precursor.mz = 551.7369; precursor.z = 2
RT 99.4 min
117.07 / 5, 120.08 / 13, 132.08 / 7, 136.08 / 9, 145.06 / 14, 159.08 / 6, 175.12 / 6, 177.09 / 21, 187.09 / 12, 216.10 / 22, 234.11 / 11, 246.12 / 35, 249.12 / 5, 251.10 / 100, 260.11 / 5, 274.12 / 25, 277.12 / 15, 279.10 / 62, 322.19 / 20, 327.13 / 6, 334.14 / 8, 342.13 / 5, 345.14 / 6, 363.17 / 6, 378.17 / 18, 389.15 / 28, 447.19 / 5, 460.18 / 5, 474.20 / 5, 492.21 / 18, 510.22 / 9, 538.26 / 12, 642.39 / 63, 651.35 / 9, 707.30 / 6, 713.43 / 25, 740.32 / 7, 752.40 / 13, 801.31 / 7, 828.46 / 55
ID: DYVSQFEGSA (99%)
Matched intensity: 51%; Bonds covered: 6 of 9; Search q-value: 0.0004; Protein: Apolipoprotein A-I (APOA1, P02647); Residues: 52-61; Species: Homo sapiens; Specificity: one end was not made by the enzyme; Stretches of unproven order: D1-Y2, S4-Q5, S9-A10
Assignments: 251.10 [a2] | 279.10 [b2] | 216.10 [y3-H2O] | 177.09 [y2] | 378.17 [b3] | 492.21 [y5-H2O] | 277.12 [internal-FE] | 145.06 [internal-GS] | 120.08 [immonium F] | 234.11 [y3] | 136.08 [immonium Y] | 510.22 [y5] | 334.14 [internal-FEG] | 740.32 [b6] | 707.30 [y7-H2O] | 345.14 [y4-H2O] | 159.08 [y2-H2O] | 447.19 [b4-H2O] | 249.12 [internal-FE-CO] | 117.07 [internal-GS-CO]

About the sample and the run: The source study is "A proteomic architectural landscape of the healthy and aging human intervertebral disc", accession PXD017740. Sample from Homo sapiens. Sample conditions: material: intervertebral disc; extract: 4M guanidine hydrochloride extract, tryptic peptides; fraction: high pH reversed-phase fraction 2. Protein digestion was performed with trypsin. Acquired on Orbitrap Fusion Lumos with HCD.